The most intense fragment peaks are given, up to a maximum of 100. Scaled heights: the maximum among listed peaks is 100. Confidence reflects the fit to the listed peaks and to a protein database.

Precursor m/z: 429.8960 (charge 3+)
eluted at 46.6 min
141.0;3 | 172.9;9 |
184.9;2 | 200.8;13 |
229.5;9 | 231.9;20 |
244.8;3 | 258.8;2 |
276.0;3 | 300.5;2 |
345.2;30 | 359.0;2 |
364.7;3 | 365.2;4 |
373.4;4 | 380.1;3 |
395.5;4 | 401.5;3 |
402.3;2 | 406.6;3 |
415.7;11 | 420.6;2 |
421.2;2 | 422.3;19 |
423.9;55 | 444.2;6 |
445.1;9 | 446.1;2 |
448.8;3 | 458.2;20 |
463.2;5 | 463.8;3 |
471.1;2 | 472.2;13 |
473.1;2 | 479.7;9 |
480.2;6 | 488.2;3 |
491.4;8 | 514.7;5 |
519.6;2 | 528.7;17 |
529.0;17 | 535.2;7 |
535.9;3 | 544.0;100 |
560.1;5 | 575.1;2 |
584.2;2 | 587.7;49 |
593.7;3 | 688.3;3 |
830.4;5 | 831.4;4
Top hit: ISEDDKAAILGR (0.99)
Modified residues: none; Theoretical neutral mass: 1286.6830 Da; Mass error: -13.1 ppm; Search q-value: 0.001; Protein match: Hbd: 3-hydroxybutyryl-CoA dehyrogenase (hbd, K0NIN7); Protein positions: 59-70; Species: Desulfobacula toluolica; Observed mass: 1286.666 Da
Matched peaks:
229.5: y4++
345.2: y3+
364.7: y7++
380.1: b7++
415.7: b8++
422.3: y8++
423.9: parent-H2O+++
445.1: b4+
446.1: b4+ isotope
458.2: y4+
472.2: b9++
479.7: y9++
529.0: b10++
544.0: y10++
560.1: b5+
587.7: y11++
688.3: b6+
830.4: b8+

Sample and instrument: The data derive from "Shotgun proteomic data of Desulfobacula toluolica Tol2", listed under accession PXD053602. The sample under study is from Desulfobacula toluolica Tol2. Sample conditions: strain: Tol2; material: cells. The protease here was trypsin. The mass spectrometer was Bruker Daltonics amaZon series. Low-resolution MS/MS; allow 0.5 m/z on fragment masses.